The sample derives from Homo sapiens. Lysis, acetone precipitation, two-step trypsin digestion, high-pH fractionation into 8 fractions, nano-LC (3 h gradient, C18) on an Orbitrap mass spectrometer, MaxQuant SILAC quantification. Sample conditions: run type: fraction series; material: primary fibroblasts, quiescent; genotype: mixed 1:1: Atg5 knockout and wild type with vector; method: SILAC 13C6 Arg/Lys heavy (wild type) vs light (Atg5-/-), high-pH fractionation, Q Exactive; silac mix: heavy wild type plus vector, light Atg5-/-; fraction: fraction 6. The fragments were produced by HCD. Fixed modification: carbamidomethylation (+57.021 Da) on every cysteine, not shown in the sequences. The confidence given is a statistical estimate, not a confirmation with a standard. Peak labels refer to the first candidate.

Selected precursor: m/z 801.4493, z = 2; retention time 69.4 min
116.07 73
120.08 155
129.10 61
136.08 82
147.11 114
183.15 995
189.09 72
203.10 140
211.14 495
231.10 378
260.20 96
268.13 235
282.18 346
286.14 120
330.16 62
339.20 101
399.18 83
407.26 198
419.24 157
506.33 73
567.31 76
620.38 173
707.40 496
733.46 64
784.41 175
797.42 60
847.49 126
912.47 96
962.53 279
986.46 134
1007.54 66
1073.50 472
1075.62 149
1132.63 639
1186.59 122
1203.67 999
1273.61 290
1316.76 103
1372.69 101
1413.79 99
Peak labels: 120.08 (immonium F); 129.10 (y1-H2O); 147.11 (y1); 183.15 (int(PI-CO)); 189.09 (b2); 211.14 (int(PI)); 260.20 (y2); 268.13 (b3-H2O); 282.18 (int(PIA)); 286.14 (b3); 339.20 (int(PIAG)); 407.26 (y3); 506.33 (y4); 620.38 (y5); 707.40 (y13++); 733.46 (y6); 847.49 (y7); 962.53 (y8); 1075.62 (y9); 1132.63 (y10); 1203.67 (y11); 1316.76 (y12); 1413.79 (y13)
Ranking:
1. STPIAGLDNINVFLK - 99%
Mods: none | Precursor mass error: +1.0 ppm | Explained intensity: 71% | Bonds covered: 13 of 14 | Protein match: LIM domain only protein 7 (LMO7, Q8WWI1) | Position in protein: 116-130 | Species: Homo sapiens | Stretches of unproven order: S1-T2